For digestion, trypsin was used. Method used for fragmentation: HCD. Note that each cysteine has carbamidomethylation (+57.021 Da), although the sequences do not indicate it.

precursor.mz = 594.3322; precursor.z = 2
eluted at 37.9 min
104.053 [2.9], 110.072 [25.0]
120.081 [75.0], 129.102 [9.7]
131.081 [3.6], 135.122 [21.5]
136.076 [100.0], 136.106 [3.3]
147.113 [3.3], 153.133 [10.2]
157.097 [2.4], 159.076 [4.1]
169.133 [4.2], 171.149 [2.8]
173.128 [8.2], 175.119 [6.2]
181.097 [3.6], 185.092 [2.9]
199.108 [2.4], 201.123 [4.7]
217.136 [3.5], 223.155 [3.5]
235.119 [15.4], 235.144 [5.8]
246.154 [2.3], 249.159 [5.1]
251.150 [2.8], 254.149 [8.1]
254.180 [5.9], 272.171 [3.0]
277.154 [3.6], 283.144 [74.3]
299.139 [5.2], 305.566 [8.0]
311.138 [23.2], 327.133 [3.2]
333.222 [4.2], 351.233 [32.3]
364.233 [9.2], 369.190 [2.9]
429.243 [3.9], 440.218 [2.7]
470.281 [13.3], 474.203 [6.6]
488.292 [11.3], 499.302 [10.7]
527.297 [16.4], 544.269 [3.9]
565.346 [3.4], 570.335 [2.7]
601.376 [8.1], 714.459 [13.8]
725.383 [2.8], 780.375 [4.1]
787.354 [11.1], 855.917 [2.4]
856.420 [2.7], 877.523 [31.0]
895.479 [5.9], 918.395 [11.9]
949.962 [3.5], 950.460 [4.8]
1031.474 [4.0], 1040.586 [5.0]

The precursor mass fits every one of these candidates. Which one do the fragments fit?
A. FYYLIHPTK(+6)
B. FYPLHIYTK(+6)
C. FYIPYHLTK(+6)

Selected: A, FYYLIHPTK(+6).

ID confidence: very high
Peak identities:
* 136.076 = immonium Y
* 120.081 = immonium F
* 283.144 = a2
* 351.233 = y3
* 877.523 = y7
* 110.072 = immonium H
* 311.138 = b2
* 135.122 = y1-H2O
* 527.297 = int. YLIH
* 235.119 = int. HP
* 714.459 = y6
* 470.281 = y4-H2O
* 488.292 = y4
* 153.133 = y1
* 364.233 = int. LIH
* 601.376 = y5
* 474.203 = b3
* 254.180 = y2
* 299.139 = int. YY-CO
* 249.159 = int. YL-CO
* 1040.586 = y8
* 333.222 = y3-H2O
* 181.097 = int. PT-H2O
* 277.154 = int. YL
* 223.155 = int. IH-CO
* 136.106 = y1-NH3
* 327.133 = int. YY
* 251.150 = int. IH
* 440.218 = int. YYL
* 199.108 = int. PT